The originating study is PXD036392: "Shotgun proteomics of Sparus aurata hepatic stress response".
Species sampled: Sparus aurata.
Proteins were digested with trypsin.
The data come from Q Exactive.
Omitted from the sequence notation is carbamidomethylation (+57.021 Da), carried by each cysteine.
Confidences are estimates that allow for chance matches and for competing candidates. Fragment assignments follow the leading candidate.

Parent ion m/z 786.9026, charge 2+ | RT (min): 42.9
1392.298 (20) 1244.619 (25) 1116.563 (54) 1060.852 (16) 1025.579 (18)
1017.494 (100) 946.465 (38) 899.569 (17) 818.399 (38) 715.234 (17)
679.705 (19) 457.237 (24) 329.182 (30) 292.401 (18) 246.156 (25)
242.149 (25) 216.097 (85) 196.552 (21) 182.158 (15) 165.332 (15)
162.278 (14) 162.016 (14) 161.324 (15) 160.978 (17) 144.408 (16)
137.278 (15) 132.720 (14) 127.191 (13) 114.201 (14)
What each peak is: y2 +AR at 246.156, y7 at 818.399, y8 +Q at 946.465, y9 +A at 1017.494, y10 +V at 1116.563, y11 +Q at 1244.619, b2 +TN at 216.097, b3 +I at 329.182, b4 +Q at 457.237, int IQ at 242.149
Peptide candidates:
1. TNIQVAQSQVEEAR - 0.99
Modifications: none; Elemental formula: C64H109N21O25; Explained intensity: 59%; Bonds covered: 7 of 13; Species: Sparus aurata; Precursor neutral mass: 1571.791 Da; Residues whose order the peaks leave open: T1-N2, S8-E12, A13-R14